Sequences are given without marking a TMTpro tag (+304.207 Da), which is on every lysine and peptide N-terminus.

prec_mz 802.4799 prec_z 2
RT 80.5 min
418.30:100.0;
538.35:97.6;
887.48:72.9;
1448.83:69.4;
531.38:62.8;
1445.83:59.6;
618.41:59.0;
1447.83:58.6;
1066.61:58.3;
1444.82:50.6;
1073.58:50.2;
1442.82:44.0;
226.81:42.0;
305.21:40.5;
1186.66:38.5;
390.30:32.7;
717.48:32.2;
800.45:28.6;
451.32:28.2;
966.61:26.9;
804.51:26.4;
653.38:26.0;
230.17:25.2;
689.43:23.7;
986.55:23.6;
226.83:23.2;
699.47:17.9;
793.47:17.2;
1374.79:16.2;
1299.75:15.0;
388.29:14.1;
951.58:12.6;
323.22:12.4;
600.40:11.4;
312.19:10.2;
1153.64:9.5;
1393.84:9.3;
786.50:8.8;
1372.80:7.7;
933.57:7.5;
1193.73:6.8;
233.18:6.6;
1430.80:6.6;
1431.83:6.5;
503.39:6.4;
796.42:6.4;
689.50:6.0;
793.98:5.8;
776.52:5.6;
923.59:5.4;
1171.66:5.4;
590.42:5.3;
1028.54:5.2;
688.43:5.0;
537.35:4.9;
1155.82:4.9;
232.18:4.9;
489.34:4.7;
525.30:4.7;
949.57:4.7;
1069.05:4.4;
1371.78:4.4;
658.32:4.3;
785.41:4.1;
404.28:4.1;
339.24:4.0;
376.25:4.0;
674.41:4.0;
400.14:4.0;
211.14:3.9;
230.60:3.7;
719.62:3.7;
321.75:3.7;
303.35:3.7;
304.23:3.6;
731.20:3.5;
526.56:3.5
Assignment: LLSVSFDSK
Certainty: 99%
Modifications: only the fixed ones | Formula: C61[13C]14H124N12[15N]4O21 | Calculated mass: 1602.9478 Da | Error: -1.6 ppm | Share of listed intensity explained: 57% | Backbone bonds with an ion: 8 of 8 | From protein: SCO1/SenC family protein (Bd0285, Q6MR16) | Protein positions: 126-134 | Protein's organism: Bdellovibrio bacteriovorus | Stretches of unproven order: none
Annotated peaks: 451.32 -> y1 | 538.35 -> y2 | 653.38 -> y3 | 800.45 -> y4 | 887.48 -> y5 | 986.55 -> y6 | 1073.58 -> y7 | 1186.66 -> y8 | 418.30 -> b1 | 531.38 -> b2 | 618.41 -> b3 | 717.48 -> b4 | 804.51 -> b5 | 951.58 -> b6 | 1066.61 -> b7 | 1153.64 -> b8 | 600.40 -> b3-H2O | 699.47 -> b4-H2O | 786.50 -> b5-H2O | 933.57 -> b6-H2O | 390.30 -> a1 | 503.39 -> a2 | 590.42 -> a3 | 776.52 -> a5 | 923.59 -> a6 | 793.47 -> p-H2O^2+ | 305.21 -> whole tag

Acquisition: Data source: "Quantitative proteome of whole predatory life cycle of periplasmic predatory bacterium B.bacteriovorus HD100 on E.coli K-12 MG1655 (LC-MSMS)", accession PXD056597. The sample analysed here came from Bdellovibrio bacteriovorus HD100. Protein digestion was performed with trypsin. Spectra from Orbitrap Fusion Lumos.